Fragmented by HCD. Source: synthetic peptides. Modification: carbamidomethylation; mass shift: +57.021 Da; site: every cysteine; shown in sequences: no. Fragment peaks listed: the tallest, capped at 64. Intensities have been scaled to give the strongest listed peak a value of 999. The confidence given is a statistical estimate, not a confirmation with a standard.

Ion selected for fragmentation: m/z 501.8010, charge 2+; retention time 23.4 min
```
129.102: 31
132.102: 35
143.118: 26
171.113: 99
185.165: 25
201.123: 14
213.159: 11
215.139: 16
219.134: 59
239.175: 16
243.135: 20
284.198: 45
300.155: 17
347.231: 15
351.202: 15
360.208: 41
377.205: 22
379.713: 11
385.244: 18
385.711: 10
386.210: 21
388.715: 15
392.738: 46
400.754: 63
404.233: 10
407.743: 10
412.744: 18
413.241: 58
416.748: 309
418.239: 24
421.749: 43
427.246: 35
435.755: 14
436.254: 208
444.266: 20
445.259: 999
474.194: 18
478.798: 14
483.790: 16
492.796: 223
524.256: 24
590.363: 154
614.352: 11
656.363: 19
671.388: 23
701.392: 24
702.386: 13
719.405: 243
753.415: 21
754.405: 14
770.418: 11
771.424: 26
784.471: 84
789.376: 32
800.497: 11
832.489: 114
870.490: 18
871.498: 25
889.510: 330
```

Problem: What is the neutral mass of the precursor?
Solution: 1001.587 Da; that is (m/z − 1.00728) times 2.

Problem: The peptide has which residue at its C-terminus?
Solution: Leucine or isoleucine (L/I)

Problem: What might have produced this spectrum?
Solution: IGLESRKSL (firm)

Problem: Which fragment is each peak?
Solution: {"y1": 132.102, "a2": 143.118, "b2": 171.113, "y2-H2O": 201.123, "internal LE-CO": 215.139, "y2": 219.134, "internal LE": 243.135, "b3": 284.198, "internal GLE": 300.155, "y3": 347.231, "y6-H2O^2": 351.202, "y6^2": 360.208, "a4": 385.244, "b7^2": 392.738, "y7-H2O^2": 407.743, "b4": 413.241, "y7^2": 416.748, "b8-H2O^2": 427.246, "b8^2": 436.254, "y8^2": 445.259, "p-H2O^2": 492.796, "y5": 590.363, "y6-H2O": 701.392, "y6-NH3": 702.386, "y6": 719.405, "b7": 784.471, "y7": 832.489, "b8": 871.498, "y8": 889.510}

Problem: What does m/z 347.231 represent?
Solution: Assignment for m/z 347.231: y3, i.e. the last 3 residues (KSL), charge 1+.

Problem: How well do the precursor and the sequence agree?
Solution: Calculated m/z 501.8007 implies an error of +0.5 ppm.

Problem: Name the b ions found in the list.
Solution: b2, b3, b4, b7 and b8.